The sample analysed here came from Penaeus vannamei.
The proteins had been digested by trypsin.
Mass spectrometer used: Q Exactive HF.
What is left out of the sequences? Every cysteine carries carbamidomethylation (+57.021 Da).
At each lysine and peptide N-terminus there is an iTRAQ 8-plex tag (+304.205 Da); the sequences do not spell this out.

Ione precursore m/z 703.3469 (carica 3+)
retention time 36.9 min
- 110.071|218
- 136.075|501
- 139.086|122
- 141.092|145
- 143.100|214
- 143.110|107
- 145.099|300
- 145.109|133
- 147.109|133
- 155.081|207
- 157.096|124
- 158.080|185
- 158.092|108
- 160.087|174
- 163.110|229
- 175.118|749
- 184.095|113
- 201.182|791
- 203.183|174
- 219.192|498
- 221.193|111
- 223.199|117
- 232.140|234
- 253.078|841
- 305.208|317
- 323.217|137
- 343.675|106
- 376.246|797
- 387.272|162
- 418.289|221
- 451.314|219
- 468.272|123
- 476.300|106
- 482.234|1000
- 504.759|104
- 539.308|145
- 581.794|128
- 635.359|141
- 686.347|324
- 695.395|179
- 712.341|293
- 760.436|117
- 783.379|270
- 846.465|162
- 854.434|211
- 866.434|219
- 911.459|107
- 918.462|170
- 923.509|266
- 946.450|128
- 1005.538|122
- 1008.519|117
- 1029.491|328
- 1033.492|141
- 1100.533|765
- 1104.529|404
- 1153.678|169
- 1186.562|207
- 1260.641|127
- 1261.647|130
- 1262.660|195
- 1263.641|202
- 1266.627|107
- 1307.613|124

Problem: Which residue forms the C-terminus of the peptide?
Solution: The residue is arginine (R).

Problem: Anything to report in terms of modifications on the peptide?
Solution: None.

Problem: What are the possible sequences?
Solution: YEDAYPGPGPAPEIDGR
How sure: almost certain

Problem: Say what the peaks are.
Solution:
| m/z | ion |
|---|---|
| 1100.533 | b7 |
| 175.118 | y1 |
| 136.075 | immonium Y |
| 686.347 | y6 |
| 712.341 | b3 |
| 783.379 | b4 |
| 232.140 | y2 |
| 854.434 | y8 |
| 581.794 | y12^2 |
| 946.450 | b5 |
| 1307.613 | y13-H2O |
| 468.272 | b1 |
| 1008.519 | y10 |
| 158.092 | y1-NH3 |
| 911.459 | y9 |
| 343.675 | y6^2 |
| 504.759 | y10^2 |

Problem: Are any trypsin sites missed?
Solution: It has none.

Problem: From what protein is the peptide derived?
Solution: Putative nuclear receptor coactivator 5-like (C7M84_002296, A0A3R7MKB5), residues 178 to 194.

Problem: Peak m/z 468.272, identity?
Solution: The ion observed at m/z 468.272 is b1. It represents the first residue (Y), charge 1+.

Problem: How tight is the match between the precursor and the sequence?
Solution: The deviation from the calculated m/z of 703.3461 is +1.1 ppm.